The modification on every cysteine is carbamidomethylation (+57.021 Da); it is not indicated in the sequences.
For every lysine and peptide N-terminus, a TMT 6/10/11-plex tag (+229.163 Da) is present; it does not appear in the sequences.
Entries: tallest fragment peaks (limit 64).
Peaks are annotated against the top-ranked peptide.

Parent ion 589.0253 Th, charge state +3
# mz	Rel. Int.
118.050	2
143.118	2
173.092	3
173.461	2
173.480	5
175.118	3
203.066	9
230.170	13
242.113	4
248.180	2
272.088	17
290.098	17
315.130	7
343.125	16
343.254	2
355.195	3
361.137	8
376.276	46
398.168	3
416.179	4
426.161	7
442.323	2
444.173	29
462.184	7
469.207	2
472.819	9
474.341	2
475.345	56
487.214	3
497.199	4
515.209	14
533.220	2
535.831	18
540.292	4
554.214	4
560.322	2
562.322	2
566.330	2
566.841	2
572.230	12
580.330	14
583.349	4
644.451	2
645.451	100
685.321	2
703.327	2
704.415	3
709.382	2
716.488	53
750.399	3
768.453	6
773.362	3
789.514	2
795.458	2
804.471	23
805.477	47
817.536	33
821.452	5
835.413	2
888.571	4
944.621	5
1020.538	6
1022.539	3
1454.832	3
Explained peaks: [(376.276, "y1"), (944.621, "y4"), (472.819, "y4^2"), (704.415, "y9^2"), (562.322, "b4"), (750.399, "b6"), (821.452, "b7"), (583.349, "precursor-17^3"), (230.170, "cleaved tag")]
Top hit: GAGFTSAPNKK [90%]
Chemical formula: C71[13C]12H136N17[15N]3O21 | Theoretical neutral mass: 1764.0503 Da | Error: +2.2 ppm | Explained intensity: 13% | Backbone bonds with an ion: 5 of 10 | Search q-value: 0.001 | Residues whose order the peaks leave open: G1-A2, G3-F4, T5-S6, P8-K10

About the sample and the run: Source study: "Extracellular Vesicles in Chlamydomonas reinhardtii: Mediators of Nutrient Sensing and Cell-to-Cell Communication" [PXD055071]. Organism(s): Chlamydomonas reinhardtii. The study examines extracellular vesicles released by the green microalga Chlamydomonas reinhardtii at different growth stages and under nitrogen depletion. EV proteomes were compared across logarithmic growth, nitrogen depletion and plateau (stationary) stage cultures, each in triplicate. Experimental condition: material: extracellular vesicles from culture medium. Digestion of the proteins employed trypsin. The mass spectrometer used was Orbitrap Fusion, with HCD as the fragmentation method.